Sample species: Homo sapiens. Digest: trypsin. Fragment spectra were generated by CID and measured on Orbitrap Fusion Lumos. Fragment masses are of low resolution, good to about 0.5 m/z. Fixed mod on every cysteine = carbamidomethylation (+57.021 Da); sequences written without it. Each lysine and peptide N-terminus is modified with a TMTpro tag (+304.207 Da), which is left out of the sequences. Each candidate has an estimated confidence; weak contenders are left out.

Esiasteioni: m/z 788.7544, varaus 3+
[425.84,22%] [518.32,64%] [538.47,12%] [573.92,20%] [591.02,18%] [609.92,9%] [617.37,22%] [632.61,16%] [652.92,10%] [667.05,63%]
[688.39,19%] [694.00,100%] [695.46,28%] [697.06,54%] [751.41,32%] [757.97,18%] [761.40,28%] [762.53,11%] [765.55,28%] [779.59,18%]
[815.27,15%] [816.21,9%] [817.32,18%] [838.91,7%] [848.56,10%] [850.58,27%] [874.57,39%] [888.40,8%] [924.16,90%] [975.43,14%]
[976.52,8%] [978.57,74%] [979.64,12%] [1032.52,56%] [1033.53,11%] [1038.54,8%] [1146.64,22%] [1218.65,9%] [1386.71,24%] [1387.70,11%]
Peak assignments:
- 518.32: y4+
- 617.37: y5+
- 688.39: y6+
- 817.32: y7+
- 888.40: y8+
- 975.43: y9+
- 1032.52: y10+
- 1218.65: y11+
- 609.92: y11++
- 1386.71: y13+
- 694.00: y13++
- 757.97: y14++
- 751.41: b4+
- 850.58: b5+
- 425.84: b5++
- 978.57: b6+
- 538.47: b7++
- 1146.64: b8+
- 573.92: b8++
- 667.05: b9++
- 695.46: b10++
- 838.91: b13++
- 874.57: b14++
- 924.16: b15++
- 1038.54: b17++
- 765.55: b12-H2O++
- 976.52: y9+ isotope
- 979.64: b6+ isotope
- 1033.53: y10+ isotope
- 1387.70: y13+ isotope
Top hit: YLLGVQPAWGSAEAVDIDR
Estimated confidence: confident, 99%
Not ruled out: nothing close
Formula: C101[13C]7H167N25[15N]2O32
Calculated mass: 2363.2446 Da
Bond coverage: 13 of 18
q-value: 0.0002
Protein match: Mitochondrial-processing peptidase subunit alpha (PMPCA, Q10713)
Species: Homo sapiens